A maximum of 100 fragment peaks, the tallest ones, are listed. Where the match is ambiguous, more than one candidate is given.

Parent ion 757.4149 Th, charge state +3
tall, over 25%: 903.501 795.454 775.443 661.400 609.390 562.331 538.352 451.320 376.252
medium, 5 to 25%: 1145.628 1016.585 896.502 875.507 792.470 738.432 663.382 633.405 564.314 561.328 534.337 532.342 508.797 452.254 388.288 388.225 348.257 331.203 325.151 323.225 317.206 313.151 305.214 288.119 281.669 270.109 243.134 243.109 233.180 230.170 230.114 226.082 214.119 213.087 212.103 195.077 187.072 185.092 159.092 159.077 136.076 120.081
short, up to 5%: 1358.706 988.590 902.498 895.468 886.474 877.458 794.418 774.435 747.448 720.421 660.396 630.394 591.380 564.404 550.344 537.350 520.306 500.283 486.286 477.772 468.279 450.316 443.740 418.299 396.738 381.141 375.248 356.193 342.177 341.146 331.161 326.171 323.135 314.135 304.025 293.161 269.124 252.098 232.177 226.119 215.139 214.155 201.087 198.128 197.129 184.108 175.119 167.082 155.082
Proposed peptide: (+304.21)-AWVNQLETQTGEASK(+304.21)
Conf.: secure
Competing matches: none found
PTMs: a TMTpro tag on the N-terminus and a TMTpro tag on K15 | Theoretical neutral mass: 2269.2200 Da | Mass error: +1.3 ppm | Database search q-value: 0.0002 | Species: Rattus norvegicus | Observed mass: 2269.223 Da
Annotated peaks:
- internal-TG, 159.077
- W immonium, 159.092
- internal-GE, 187.072
- internal-EA, 201.087
- internal-TQ-H2O, 212.103
- internal-VN, 214.119
- internal-LE-CO, 215.139
- internal-TQ, 230.114
- internal-NQ, 243.109
- internal-LE, 243.134
- internal-TGE-H2O, 270.109
- internal-TGE, 288.119
- cleaved tag, 305.214
- internal-TQT-H2O, 313.151
- internal-TQT, 331.161
- internal-VNQ, 342.177
- a(1), 348.257
- internal-NQL, 356.193
- b(1), 376.252
- y(1), 451.320
- a(2), 534.337
- y(2), 538.352
- b(2), 562.331
- y(3)-H2O, 591.380
- y(3), 609.390
- a(3), 633.405
- b(3), 661.400
- y(4)-H2O, 720.421
- y(4), 738.432
- a(4), 747.448
- b(4), 775.443
- y(5), 795.454
- a(5), 875.507
- b(5)-NH3, 886.474
- y(6), 896.502
- b(5), 903.501
- a(6), 988.590
- b(6), 1016.585
- b(7), 1145.628

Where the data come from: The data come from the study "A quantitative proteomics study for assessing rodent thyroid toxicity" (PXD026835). This one is from Rattus norvegicus. Conditions of this sample: strain: Wistar (RjHan:WI), male; material: liver; fraction: 1. The protease here was trypsin. Fragmentation by HCD; spectra measured on Q Exactive HF.